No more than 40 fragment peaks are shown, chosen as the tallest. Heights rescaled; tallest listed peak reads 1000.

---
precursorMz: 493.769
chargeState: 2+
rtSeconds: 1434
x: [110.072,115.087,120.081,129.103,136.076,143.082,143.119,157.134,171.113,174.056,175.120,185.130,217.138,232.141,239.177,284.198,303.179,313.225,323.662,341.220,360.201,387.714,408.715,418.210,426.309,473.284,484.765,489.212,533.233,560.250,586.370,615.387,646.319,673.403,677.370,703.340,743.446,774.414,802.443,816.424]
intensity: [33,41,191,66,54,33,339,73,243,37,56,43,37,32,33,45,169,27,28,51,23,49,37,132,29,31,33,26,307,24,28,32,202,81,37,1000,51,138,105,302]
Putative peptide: GLLGLDDAGR - almost certain
Molecular formula: C41H71N13O15 | Share of listed intensity explained: 70% | Bonds covered: 8 of 9 | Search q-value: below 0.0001 | Taxon: Acididesulfobacillus acetoxydans | Precursor neutral mass: 985.523 Da
Interpreted peaks: 703.34 = y7 | 143.12 = a2 | 533.23 = y5 | 816.42 = y8 | 171.11 = b2 | 646.32 = y6 | 303.18 = y3 | 418.21 = y4 | 175.12 = y1 | 341.22 = b4 | 284.20 = b3 | 408.72 = y8++ | 484.77 = precursor-H2O++ | 232.14 = y2 | 323.66 = y6++ | 313.23 = a4
Apparently also in the isolation window: ALESLLQGR, 2+, precursor 493.79. Ions: 185.13 = b2 | 360.20 = y3 | 473.28 = y4 | 586.37 = y5 | 673.40 = y6 | 802.44 = y7

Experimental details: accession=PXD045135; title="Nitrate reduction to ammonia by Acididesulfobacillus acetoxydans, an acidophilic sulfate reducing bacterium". Organism of origin: Acididesulfobacillus acetoxydans. Experimental condition: strain: DSM 29876; material: cells; medium: anoxic basal medium with glycerol and yeast extract; time: mid-exponential phase; treatment: nitrate as electron acceptor (20 mM nitrate). Enzymatic digestion was performed using trypsin. The instrument in this experiment was Orbitrap Exploris 480; ions were fragmented by HCD.